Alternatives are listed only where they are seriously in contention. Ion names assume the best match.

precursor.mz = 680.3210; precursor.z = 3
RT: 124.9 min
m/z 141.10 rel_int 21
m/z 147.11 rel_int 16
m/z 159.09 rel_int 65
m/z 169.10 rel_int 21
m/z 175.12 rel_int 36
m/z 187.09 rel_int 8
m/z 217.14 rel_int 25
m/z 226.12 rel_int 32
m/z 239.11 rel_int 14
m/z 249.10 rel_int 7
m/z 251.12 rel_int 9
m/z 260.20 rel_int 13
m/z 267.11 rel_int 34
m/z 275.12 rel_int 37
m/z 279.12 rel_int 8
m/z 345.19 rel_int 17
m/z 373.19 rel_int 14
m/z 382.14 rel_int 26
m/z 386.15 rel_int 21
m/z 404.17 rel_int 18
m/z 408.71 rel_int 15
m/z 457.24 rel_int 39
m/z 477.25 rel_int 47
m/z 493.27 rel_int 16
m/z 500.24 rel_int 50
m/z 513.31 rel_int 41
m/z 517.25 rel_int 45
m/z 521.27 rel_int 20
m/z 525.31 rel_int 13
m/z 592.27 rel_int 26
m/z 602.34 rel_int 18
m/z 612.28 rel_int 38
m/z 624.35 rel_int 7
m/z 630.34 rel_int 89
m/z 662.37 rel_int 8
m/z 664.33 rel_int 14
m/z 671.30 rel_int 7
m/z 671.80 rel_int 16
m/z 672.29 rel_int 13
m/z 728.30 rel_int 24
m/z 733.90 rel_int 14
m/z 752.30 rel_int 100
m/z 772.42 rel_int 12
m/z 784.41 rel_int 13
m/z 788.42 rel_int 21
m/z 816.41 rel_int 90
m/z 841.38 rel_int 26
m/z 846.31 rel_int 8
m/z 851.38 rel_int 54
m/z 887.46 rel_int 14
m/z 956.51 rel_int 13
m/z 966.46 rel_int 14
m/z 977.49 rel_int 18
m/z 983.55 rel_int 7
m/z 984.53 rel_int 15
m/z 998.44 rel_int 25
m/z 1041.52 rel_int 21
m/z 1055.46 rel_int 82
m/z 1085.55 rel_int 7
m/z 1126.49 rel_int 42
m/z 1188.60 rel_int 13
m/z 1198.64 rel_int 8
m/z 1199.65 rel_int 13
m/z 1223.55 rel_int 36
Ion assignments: 147.11 is y1 +K | 260.20 is y2 +L | 477.25 is y4 +GC(+57.02) | 592.27 is y5 +D | 752.30 is y6 +C(+57.02) | 851.38 is y7 +V | 998.44 is y8 +F | 1055.46 is y9 +G | 1126.49 is y10 +A | 1223.55 is y11 +P | 612.28 is y11(2+) | 275.12 is b2 +HH | 404.17 is b3 +E | 517.25 is b4 +I | 630.34 is b5 +I | 816.41 is b6 +W | 408.71 is b6(2+) | 457.24 is b7(2+) +P | 1041.52 is b9 +AG | 521.27 is b9(2+) | 1188.60 is b10 +F | 386.15 is b3-H2O | 602.34 is a5 | 788.42 is a6 | 141.10 is internal PA-CO | 169.10 is internal PA | 226.12 is internal PAG | 239.11 is internal HE-CO | 249.10 is internal HE-H2O | 267.11 is internal HE | 373.19 is internal PAGF | 493.27 is internal HEII | 159.09 is immonium W
Ranking:
1. HHEIIWPAGFVC(+57.02)DGC(+57.02)LK, probability 90%
Error: -6.9 ppm | Bonds covered: 14 of 16 | From protein: Histone acetyltransferase p300 (EP300, Q09472) | Protein's organism: Homo sapiens | Residues whose order the peaks leave open: G14-C15

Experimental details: Sample from Homo sapiens. Recorded for this sample: strain: K562; treatment: none (nuclear proteome); extract: nuclear extract, FASP digest; method: label-free, SAX fractionation; fraction: SAX pH 5. The method of fragmentation was HCD.